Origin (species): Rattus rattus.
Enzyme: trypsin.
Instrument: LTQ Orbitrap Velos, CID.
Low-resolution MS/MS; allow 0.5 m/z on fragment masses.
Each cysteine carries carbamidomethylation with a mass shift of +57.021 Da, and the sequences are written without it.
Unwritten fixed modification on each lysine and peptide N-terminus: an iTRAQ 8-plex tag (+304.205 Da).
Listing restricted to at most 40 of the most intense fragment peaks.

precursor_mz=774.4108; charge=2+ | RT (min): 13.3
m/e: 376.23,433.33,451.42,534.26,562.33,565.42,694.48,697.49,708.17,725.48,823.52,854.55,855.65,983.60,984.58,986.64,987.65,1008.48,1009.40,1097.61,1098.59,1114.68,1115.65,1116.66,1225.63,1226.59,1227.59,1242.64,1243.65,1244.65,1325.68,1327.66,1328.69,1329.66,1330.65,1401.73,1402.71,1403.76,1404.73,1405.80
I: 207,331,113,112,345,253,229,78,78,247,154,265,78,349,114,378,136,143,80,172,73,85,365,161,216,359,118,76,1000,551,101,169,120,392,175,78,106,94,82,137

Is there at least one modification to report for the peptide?
None to report.

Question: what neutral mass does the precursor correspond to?
Evaluating 2 × (m/z − 1.00728) gives 1546.807 Da.

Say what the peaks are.
451.42 -> y1+ +K; 565.42 -> y3+ +GG; 694.48 -> y4+ +E; 823.52 -> y5+ +E; 986.64 -> y6+ +Y; 1115.65 -> y7+ +E; 433.33 -> b1+ +Q; 562.33 -> b2+ +E; 725.48 -> b3+ +Y; 854.55 -> b4+ +E; 983.60 -> b5+ +E; 1097.61 -> b7+ +GG; 697.49 -> a3+; 855.65 -> b4+ isotope; 984.58 -> b5+ isotope; 987.65 -> y6+ isotope; 1116.66 -> y7+ isotope

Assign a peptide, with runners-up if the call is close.
QEYEEGGK
Chance of being right: 99%

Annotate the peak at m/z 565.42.
The ion observed at m/z 565.42 is y3+. It represents the last 3 residues (GGK), charge 1+.

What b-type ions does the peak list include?
b1, b2, b3, b4, b5 and b7.

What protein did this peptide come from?
Actin-like protein 6B (Actl6b, P86173, Rattus norvegicus), residues 411 to 418; it is shared, with other genes numbering 1.

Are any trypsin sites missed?
No missed cleavages.